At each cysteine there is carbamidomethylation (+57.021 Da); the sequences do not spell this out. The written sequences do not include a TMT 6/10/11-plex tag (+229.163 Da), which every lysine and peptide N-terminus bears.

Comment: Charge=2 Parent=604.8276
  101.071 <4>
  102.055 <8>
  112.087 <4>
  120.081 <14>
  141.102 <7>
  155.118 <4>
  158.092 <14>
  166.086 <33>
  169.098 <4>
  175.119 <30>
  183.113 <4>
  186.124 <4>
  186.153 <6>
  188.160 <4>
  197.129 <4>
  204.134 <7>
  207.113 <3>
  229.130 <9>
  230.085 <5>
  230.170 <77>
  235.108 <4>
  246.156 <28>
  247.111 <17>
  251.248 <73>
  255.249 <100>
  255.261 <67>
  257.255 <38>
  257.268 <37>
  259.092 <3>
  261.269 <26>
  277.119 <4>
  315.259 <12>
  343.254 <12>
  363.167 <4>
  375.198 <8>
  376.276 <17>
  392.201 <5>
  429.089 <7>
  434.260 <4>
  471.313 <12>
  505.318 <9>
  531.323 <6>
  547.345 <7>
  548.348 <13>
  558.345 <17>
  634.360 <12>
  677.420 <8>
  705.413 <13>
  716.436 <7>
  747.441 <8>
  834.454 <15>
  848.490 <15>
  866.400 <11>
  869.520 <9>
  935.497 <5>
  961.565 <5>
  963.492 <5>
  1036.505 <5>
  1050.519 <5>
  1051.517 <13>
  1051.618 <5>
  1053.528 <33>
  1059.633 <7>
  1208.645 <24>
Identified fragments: 175.119 y1, 246.156 y2, 375.198 y3, 866.400 y7, 343.254 b1, 471.313 b2, 558.345 b3, 705.413 b4, 834.454 b5, 963.492 b6, 158.092 y1-NH3, 229.130 y2-NH3, 315.259 a1, 677.420 a4, 935.497 a6, 1208.645 precursor, 363.167 int(QSF), 101.071 immonium Q, 102.055 immonium E, 112.087 immonium R-NH3, 120.081 immonium F, 230.170 tag ion
ID: IQSFEEAR (high)
Modified residues: only the fixed ones | Formula: C50[13C]4H86N13[15N]O17 | Monoisotopic mass: 1207.6400 Da | Precursor mass error: +0.5 ppm | Matched intensity: 34% | Cleavages seen: 7 of 7 | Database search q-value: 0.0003

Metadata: Organism: Cyprinodon variegatus. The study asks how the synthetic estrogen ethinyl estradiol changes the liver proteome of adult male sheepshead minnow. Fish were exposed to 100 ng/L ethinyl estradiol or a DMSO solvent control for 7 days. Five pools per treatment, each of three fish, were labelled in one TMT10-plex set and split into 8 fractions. Recorded for this sample: run type: fraction series; material: liver; sex: male; TMT mix: 5 ethinyl estradiol 100 ng/L pools and 5 solvent control (DMSO) pools; time: 7 days exposure. Protease: trypsin. Measurements were performed with LTQ Orbitrap Elite as the instrument.